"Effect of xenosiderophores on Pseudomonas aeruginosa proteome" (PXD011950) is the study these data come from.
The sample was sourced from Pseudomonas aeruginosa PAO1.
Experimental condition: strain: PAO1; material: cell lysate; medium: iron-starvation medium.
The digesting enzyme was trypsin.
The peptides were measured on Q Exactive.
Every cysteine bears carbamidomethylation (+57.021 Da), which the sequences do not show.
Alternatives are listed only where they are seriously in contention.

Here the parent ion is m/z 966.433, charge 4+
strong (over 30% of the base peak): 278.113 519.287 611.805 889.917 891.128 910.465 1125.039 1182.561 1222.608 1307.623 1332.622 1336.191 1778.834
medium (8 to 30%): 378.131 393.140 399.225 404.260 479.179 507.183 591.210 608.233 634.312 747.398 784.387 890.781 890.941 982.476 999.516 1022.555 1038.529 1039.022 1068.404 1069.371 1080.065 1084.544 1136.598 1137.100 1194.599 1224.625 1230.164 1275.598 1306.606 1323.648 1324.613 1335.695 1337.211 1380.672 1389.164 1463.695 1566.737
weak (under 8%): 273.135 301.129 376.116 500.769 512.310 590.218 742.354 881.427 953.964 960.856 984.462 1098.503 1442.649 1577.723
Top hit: NYDNTTDDFINWDGDIGKPDWGTPSQYIDDKTR
Conf.: 99%
Alternative assignments: none close
Bonds covered: 24 of 32
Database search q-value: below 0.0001
Peak annotations: NW-28 internal at 273.135, b2 at 278.113, NW internal at 301.129, b3-17 at 376.116, DDF internal at 378.131, b3 at 393.140, y3 at 404.260, TDDF internal at 479.179, b4 at 507.183, y4 at 519.287, b5-18 at 590.218, b5-17 at 591.210, b5 at 608.233, y10(2+) at 611.805, y5 at 634.312, y6 at 747.398, y15(2+) at 889.917, y7 at 910.465, y16(2+) at 953.964, y17(2+) at 982.476, y8 at 1038.529, y18(2+) at 1039.022, b9-18 at 1068.404, b9-17 at 1069.371, y20(2+) at 1125.039, y21(2+) at 1182.561, y10 at 1222.608, y22(2+) at 1275.598, y11-17 at 1306.606, y11 at 1323.648, y23(2+) at 1332.622, y12 at 1380.672, y24(2+) at 1389.164, y13 at 1566.737, y27(2+) at 1577.723, y15 at 1778.834